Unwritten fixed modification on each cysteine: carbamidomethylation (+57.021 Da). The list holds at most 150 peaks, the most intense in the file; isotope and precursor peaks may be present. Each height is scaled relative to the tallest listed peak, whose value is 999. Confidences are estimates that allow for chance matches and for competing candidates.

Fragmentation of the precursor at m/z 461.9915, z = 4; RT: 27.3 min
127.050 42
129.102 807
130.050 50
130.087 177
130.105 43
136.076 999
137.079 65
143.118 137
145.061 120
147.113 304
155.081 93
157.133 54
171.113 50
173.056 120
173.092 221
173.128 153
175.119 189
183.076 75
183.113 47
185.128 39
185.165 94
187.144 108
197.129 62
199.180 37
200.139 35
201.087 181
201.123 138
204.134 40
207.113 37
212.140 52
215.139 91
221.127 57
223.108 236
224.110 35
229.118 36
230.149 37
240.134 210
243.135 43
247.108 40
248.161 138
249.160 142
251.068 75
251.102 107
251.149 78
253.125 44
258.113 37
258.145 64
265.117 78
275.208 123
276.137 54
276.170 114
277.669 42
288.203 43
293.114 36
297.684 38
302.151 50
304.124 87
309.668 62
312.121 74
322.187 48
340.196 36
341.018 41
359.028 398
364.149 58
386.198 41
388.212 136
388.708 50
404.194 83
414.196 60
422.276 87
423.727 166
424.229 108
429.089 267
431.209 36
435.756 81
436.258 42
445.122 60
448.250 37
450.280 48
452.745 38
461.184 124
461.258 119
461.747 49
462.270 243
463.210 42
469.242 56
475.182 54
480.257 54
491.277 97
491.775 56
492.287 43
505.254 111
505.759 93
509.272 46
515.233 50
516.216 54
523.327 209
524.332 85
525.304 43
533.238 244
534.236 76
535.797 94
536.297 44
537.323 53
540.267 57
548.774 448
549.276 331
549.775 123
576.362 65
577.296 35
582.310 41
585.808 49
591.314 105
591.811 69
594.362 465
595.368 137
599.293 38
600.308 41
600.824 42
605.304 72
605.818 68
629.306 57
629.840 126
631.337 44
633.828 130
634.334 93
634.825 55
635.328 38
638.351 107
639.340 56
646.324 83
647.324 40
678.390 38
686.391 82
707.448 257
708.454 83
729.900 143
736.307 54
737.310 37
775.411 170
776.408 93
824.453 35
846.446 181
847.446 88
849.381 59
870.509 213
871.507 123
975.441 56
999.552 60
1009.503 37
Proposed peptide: M[Oxidation]KQELEAEYLATFKK
Posterior probability: 99%
Alternative assignments: none found
PTMs: oxidation on M1 | Formula: C83H133N19O26S | Monoisotopic mass: 1843.9390 Da | Error: -1.1 ppm | Matched intensity: 37% | Cleavages seen: 13 of 14 | Neutral mass: 1843.937 Da
Fragment matches:
129.102,y1-H2O
130.087,y1-NH3
130.105,y1-H2O isotope
136.076,immonium Y
137.079,immonium Y isotope
147.113,y1
212.140,b2-CH4SO
258.113,b4-H2O^2
275.208,y2
276.137,b2
297.684,y5^2
340.196,b3-CH4SO
364.149,AEY internal
404.194,b3
422.276,y3
435.756,y7^2
436.258,y7^2 isotope
469.242,b4-CH4SO
491.277,y8-H2O^2
491.775,y8-H2O^2 isotope
515.233,b4-H2O
516.216,b4-NH3
523.327,y4
524.332,y4 isotope
533.238,b4
534.236,b4 isotope
535.797,y9^2
536.297,y9^2 isotope
591.314,y10-H2O^2
591.811,y10-H2O^2 isotope
594.362,y5
595.368,y5 isotope
646.324,b5
647.324,b5 isotope
707.448,y6
708.454,y6 isotope
870.509,y7
871.507,y7 isotope
975.441,b8
999.552,y8

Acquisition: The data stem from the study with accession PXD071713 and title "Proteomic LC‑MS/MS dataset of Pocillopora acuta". Derived from Pocillopora acuta. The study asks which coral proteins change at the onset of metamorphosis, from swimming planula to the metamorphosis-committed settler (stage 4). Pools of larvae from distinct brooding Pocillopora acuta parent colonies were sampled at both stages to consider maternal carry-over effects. The protease here was trypsin. Which instrument and fragmentation? Q Exactive HF and HCD.